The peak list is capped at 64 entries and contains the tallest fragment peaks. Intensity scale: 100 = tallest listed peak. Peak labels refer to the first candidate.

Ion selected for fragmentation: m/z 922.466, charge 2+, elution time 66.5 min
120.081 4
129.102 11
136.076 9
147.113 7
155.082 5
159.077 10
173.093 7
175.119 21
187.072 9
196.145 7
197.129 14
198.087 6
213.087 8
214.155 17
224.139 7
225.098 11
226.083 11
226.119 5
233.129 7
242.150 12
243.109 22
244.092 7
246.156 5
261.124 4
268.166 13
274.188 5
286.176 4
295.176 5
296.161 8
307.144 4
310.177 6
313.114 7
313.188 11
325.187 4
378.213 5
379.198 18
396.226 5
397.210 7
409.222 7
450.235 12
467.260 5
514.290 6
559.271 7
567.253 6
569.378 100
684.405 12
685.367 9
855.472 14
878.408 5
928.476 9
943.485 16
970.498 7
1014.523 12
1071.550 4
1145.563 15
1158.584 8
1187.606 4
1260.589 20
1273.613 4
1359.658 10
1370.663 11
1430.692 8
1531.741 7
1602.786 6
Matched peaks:
155.082,internal-AT-H2O
173.093,internal-AT
175.119,y1+
197.129,internal-PV
213.087,internal-DP
214.155,a2+
224.139,b2-H2O+
242.150,b2+
268.166,internal-LAT-H2O
274.188,y2+
286.176,internal-LAT
295.176,b3-H2O+
296.161,b3-NH3+
313.188,b3+
396.226,b4-H2O+
397.210,b4-NH3+
467.260,b5-H2O+
569.378,y5+
684.405,y6+
943.485,y9+
1014.523,y10+
1145.563,y11+
1260.589,y12+
1359.658,y13+
1430.692,y14+
1531.741,y15+
1602.786,y16+
Rank 1: QLATAVDMAGSDDPVVVR
Conf.: near certain
Other contenders: none
Chemical formula: C77H130N22O28S
Monoisotopic mass: 1842.9146 Da
Bonds covered: 12 of 17
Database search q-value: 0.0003
Species: Treponema denticola
Precursor neutral mass: 1842.917 Da

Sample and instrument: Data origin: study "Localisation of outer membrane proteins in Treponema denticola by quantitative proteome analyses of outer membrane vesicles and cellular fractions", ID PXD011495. The material is from Treponema denticola ATCC 35405. The sample: strain: ATCC 35405. enzyme=trypsin. The peptide ions were fragmented by HCD; the mass spectrometer was Q Exactive.